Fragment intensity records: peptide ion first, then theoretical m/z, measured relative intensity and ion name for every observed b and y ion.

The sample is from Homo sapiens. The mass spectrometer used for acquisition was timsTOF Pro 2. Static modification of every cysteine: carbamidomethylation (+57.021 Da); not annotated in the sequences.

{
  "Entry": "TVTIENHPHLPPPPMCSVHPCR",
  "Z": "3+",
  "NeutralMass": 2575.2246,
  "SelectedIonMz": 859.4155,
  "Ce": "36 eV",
  "mz": [432.202,515.259,571.801,620.328,620.773,668.854,717.826,774.368,795.400,891.423,892.452,911.442,1029.511,1142.595,1143.486,1188.562,1240.538,1337.591,1434.644],
  "h": [57.3,70.3,53.7,75.5,62.5,100.0,91.7,40.6,46.9,57.3,36.5,28.6,5.2,17.2,26.6,42.2,29.7,36.5,35.9],
  "label": ["y3","b9²⁺","b10²⁺","b11²⁺","y10²⁺","b12²⁺","y12²⁺","y13²⁺","b7","y15²⁺","b8","b16²⁺","b9","b10","y9","y20²⁺","y10","y11","y12"]
}

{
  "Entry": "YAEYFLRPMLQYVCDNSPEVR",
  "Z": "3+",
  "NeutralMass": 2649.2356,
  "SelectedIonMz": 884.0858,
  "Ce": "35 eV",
  "mz": [235.108,364.150,488.711,500.283,527.214,538.245,587.315,619.777,642.826,674.282,701.358,706.855,787.366,788.387,816.385,837.921,854.395,943.467,975.450,976.415,988.988,1032.471,1040.520,1062.522,1075.484,1075.987,1144.054,1171.560,1208.575,1238.569,1244.093,1366.606,1575.766],
  "h": [61.8,46.8,62.2,56.9,32.2,50.2,41.6,68.6,62.5,100.0,36.7,15.4,21.4,47.9,38.2,31.5,57.7,40.5,36.3,64.4,48.3,37.5,23.6,28.1,26.2,14.2,34.4,26.2,38.2,20.6,42.7,20.2,24.3],
  "label": ["b2","b3","y8²⁺","y4","b4","y9²⁺","y5","y10²⁺","b10²⁺","b5","y6","b11²⁺","b6","b12²⁺","y7","b13²⁺","y14²⁺","b7","b15²⁺","y8","y16²⁺","b16²⁺","b8","y17²⁺","y9","b17²⁺","y18²⁺","b9","y19²⁺","b20²⁺","y20²⁺","y11","b12"]
}

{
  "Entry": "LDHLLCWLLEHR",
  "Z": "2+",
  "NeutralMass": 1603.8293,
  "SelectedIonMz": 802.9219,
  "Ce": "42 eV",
  "mz": [366.177,441.220,479.261,554.305,592.345,667.389,853.468,938.455,1013.499,1051.539,1126.583,1239.667],
  "h": [83.2,29.0,80.0,100.0,42.6,56.8,76.8,92.2,75.5,34.8,76.1,34.8],
  "label": ["b3","y3","b4","y4","b5","y5","y6","b7","y7","b8","y8","y9"]
}

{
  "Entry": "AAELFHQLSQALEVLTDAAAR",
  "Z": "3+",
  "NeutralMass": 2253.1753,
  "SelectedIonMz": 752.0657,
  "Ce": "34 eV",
  "mz": [385.208,388.230,503.257,529.796,532.277,563.288,598.807,604.305,655.349,672.859,717.389,719.870,769.404,797.394,816.457,910.478,945.500,997.510,1056.558,1058.584,1125.569,1196.606,1309.690,1438.733],
  "h": [20.6,27.6,42.3,27.8,15.6,21.0,100.0,64.0,16.3,30.3,75.1,27.1,39.4,2.3,14.3,17.7,50.2,26.7,29.0,21.3,16.3,23.8,20.4,14.7],
  "label": ["b4","y4","y5","y10²⁺","b5","b10²⁺","b11²⁺","y6","b12²⁺","y13²⁺","y7","b13²⁺","b14²⁺","b7","y8","b8","y9","b9","y19²⁺","y10","b10","b11","b12","b13"]
}

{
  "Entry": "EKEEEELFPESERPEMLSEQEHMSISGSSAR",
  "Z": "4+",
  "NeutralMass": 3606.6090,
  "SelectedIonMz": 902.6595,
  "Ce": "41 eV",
  "mz": [516.748,564.274,581.269,645.273,645.299,677.358,764.390,774.315,895.430,988.446,1034.468,1131.520,1161.532,1174.534,1287.582,1289.590,1361.116],
  "h": [100.0,76.0,48.5,32.2,79.5,43.3,46.8,88.9,65.5,81.3,61.4,32.2,23.4,32.2,45.6,54.4,57.3],
  "label": ["y10²⁺","y6","y11²⁺","b5","y12²⁺","y7","y8","b6","y9","y18²⁺","b8","b9","y11","y21²⁺","y23²⁺","y12","y24²⁺"]
}

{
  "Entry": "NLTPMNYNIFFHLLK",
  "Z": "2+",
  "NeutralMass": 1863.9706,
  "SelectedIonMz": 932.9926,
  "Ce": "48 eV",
  "mz": [260.197,329.182,373.281,426.235,510.340,557.275,657.408,671.318,804.477,834.381,917.561,948.424,1031.604,1194.667,1308.710,1536.803,1637.851],
  "h": [38.7,100.0,44.3,18.4,46.7,50.5,42.5,55.7,19.3,38.7,61.8,35.4,67.0,39.2,21.7,36.8,30.7],
  "label": ["y2","b3","y3","b4","y4","b5","y5","b6","y6","b7","y7","b8","y8","y9","y10","y12","y13"]
}